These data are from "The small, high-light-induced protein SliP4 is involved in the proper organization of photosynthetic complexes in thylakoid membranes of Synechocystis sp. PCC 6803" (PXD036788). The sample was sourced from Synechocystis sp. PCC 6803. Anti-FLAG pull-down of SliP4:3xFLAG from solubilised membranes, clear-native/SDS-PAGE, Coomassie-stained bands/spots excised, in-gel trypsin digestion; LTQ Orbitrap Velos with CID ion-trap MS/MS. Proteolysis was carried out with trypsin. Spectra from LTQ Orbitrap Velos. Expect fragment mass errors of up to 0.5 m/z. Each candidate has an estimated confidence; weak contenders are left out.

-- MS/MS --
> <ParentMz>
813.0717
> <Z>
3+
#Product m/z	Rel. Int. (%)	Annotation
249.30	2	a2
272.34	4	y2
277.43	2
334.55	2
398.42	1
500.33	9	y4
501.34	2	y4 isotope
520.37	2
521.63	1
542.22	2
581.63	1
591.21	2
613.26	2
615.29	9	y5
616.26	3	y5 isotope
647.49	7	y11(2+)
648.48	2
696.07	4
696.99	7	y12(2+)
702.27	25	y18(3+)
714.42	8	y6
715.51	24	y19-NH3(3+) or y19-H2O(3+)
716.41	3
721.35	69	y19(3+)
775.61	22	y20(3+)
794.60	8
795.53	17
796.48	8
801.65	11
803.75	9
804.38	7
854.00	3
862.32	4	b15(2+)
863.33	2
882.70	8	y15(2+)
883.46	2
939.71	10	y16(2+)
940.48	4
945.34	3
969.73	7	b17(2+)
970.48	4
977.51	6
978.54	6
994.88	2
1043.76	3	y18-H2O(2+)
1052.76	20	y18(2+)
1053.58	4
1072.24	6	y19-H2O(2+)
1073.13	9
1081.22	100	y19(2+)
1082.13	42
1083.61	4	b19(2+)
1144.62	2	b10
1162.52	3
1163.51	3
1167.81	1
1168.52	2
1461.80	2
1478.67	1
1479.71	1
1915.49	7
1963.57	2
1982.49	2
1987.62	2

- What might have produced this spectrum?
    LYGPENEELVNHTNLVDVEPR (prob. 0.99)